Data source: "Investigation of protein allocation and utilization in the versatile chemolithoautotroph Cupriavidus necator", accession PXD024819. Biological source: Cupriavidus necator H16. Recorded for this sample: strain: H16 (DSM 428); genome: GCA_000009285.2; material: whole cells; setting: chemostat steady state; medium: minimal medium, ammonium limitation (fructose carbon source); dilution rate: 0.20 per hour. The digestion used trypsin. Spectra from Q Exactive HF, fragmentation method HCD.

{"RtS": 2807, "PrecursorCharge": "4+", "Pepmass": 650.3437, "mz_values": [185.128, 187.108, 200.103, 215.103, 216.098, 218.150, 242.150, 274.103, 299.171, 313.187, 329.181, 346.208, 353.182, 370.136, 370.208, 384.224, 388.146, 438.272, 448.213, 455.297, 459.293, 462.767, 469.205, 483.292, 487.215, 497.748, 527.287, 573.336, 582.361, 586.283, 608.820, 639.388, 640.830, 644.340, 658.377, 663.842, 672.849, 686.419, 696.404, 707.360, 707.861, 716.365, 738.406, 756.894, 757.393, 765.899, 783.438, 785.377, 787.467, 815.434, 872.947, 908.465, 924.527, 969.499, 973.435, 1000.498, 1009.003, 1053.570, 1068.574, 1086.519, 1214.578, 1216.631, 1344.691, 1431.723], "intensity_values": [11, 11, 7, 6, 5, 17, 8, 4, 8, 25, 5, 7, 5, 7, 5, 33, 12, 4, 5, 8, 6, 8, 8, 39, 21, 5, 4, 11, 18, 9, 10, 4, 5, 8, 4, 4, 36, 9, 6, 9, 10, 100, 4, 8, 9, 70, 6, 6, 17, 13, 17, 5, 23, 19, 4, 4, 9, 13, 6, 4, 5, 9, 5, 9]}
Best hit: ALQAVVGGSADVVSGAYEHTINLQAK
Est. probability: 99%
Could also be: nothing close
Modifications: none
Chemical formula: C113H184N32O38
Calculated mass: 2597.3449 Da
Error: +0.3 ppm
Matched intensity: 86%
Bonds covered: 23 of 25
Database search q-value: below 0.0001
Protein's organism: Cupriavidus necator
Neutral mass: 2597.346 Da
Residues whose order the peaks leave open: A1-L2, A25-K26
Interpreted peaks: y13 2+ (716.365), y14 2+ (765.899), b5 (483.292), y12 2+ (672.849), b4 (384.224), b3 (313.187), y8 (924.527), b11 (969.499), b6 (582.361), y2 (218.150), y16 2+ (872.947), y7 (787.467), y15 2+ (815.434), y9 (1053.570), internal VS (187.108), y5 (573.336), b2 (185.128), y13-H2O 2+ iso1 (707.861), y10 2+ (608.820), y14-NH3 2+ (757.393), y10 (1216.631), y20 2+ (1009.003), y13 (1431.723), y13-H2O 2+ (707.360), y6 (686.419), a5 (455.297), y11 2+ (644.340), internal QAV (299.171), internal LQ (242.150), y8 2+ (462.767), y14-H2O 2+ (756.894), internal QA (200.103), y3 (346.208), internal DV (215.103), b12 (1068.574), y4 (459.293), b9 (783.438), b8 (696.404), internal GSA (216.098), y12 (1344.691), y3-NH3 (329.181), y17 2+ (908.465), y20-NH3 2+ (1000.498), y12-H2O 2+ (663.842), internal SAD (274.103), b7 (639.388), y9 2+ (527.287)